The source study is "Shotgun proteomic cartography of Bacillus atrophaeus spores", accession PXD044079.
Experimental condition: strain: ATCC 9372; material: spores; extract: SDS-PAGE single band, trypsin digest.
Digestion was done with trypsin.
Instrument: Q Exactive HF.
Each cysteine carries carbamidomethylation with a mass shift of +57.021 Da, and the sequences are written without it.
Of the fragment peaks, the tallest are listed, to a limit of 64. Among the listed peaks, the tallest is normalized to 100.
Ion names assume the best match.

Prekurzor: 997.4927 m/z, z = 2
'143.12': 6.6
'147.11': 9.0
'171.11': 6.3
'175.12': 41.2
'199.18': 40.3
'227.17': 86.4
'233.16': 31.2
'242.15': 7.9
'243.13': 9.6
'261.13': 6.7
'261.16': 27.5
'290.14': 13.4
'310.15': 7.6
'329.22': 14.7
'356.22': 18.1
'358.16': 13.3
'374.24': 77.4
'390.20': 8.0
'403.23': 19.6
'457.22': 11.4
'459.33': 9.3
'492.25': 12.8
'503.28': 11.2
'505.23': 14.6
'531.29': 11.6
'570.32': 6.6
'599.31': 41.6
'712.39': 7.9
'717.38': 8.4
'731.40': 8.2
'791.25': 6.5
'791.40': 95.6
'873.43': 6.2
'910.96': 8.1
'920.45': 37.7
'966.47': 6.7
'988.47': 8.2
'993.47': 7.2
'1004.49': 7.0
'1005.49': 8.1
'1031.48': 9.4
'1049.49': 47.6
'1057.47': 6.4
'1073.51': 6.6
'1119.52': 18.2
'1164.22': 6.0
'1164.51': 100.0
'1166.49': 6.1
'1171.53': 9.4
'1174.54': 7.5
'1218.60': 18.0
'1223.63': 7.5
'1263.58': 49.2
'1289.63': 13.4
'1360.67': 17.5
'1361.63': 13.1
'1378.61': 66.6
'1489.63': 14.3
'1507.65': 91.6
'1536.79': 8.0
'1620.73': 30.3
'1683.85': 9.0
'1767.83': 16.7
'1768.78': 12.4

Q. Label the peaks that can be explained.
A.
  175.12 y1
  290.14 y2
  403.23 y3
  531.29 y4
  791.40 y6
  920.45 y7
  1049.49 y8
  1164.51 y9
  1263.58 y10
  1378.61 y11
  1507.65 y12
  1620.73 y13
  227.17 b2
  374.24 b3
  731.40 b6
  1031.48 y8-H2O
  1489.63 y12-H2O
  199.18 a2
  233.16 int LF-CO
  242.15 int QI
  243.13 int IE
  261.16 int LF
  358.16 int IED
  390.20 int FIE
  505.23 int FIED

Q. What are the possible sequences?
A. LLFIEDVDEEPYQIDR
Reliability: 0.99
Next best: nothing close

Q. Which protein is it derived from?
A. L,D-carboxypeptidase (BATR1942_04170, A0ABM5LV58), residues 204 to 219.

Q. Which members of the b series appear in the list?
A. b2, b3 and b6.